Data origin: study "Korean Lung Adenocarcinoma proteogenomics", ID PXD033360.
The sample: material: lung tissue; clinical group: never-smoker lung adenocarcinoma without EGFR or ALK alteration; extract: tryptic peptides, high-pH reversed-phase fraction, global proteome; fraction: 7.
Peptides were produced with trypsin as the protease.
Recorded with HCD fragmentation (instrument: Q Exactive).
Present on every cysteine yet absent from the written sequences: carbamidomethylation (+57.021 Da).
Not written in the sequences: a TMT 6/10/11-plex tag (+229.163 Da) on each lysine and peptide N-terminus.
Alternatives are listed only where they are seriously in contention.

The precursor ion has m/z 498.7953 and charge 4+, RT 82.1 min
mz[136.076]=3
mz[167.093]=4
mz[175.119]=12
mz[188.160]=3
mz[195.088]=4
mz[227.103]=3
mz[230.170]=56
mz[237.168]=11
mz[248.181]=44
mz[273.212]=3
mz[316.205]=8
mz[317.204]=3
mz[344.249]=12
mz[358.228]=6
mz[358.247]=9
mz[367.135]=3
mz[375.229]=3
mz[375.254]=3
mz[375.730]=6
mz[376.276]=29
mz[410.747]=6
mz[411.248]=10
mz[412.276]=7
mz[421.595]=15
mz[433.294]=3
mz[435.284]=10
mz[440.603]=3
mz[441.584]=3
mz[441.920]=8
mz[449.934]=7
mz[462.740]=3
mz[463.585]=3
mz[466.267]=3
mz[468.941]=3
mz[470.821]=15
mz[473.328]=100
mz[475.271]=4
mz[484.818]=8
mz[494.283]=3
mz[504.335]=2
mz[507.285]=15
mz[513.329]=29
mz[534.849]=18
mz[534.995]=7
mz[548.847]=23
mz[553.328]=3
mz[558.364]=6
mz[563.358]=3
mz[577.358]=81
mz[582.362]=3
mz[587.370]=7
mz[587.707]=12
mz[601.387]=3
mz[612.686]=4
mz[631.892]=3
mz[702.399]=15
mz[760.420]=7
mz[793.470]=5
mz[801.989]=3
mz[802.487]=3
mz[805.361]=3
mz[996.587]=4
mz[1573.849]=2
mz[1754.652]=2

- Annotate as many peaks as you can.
  167.093 [internal GH-CO], 195.088 [internal GH], 230.170 [tag ion], 237.168 [y2(2+)], 358.228 [b1], 358.247 [b2(2+)], 367.135 [internal HGGD], 376.276 [y1], 435.284 [b4(2+)], 449.934 [b10(3+)], 468.941 [b11(3+)], 473.328 [y2], 484.818 [b5(2+)], 507.285 [b12(3+)], 513.329 [b6(2+)], 548.847 [b7(2+)], 577.358 [b8(2+)], 702.399 [y5], 760.420 [b12(2+)], 996.587 [p(2+)]

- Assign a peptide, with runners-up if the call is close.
  QKPGVGAGHGGDPK (prob. 0.99)